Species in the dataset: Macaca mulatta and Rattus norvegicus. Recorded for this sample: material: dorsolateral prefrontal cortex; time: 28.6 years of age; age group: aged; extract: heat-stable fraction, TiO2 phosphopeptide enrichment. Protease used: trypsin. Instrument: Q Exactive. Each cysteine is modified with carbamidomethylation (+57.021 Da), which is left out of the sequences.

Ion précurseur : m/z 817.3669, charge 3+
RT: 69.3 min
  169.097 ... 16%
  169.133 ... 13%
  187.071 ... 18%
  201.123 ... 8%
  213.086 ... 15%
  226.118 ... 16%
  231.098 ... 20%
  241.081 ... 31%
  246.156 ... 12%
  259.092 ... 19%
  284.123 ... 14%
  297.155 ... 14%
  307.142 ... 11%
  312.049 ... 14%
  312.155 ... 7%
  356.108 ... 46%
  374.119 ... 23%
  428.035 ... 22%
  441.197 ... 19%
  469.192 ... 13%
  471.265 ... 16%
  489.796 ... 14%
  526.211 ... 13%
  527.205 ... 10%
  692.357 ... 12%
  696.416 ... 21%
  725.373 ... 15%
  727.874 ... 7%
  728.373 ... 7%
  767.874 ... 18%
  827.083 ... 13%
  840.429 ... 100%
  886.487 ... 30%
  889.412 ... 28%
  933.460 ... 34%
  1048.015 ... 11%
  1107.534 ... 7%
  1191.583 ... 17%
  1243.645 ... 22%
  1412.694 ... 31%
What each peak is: internal PA 169.097 | internal GE 187.071 | internal PQ 226.118 | a2 231.098 | b2-H2O 241.081 | b2 259.092 | internal GEP 284.123 | internal PQA 297.155 | y2 307.142 | b3-H2O 356.108 | b3 374.119 | b4-H2O 469.192 | b5-H2O 526.211 | y12-H3PO4²⁺ 692.357 | y6 725.373 | y13-H3PO4²⁺ 727.874 | y13-H3PO4²⁺ isotope 728.373 | y15-H3PO4²⁺ 840.429 | y15²⁺ 889.412 | y17-H3PO4²⁺ 933.460 | y10 1243.645
Suggested sequence: EEDLGEPQAAS[Phospho]PQHRPAHLCK
P(correct): 90%
Modified residues: phosphorylation on S11
Elemental formula: C99H157N32O37PS
Monoisotopic mass: 2449.0846 Da
Intensity explained: 62%
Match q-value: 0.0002
Residues whose order the peaks leave open: L4-E6, P7-S11, P12-R15, P16-L19, C20-K21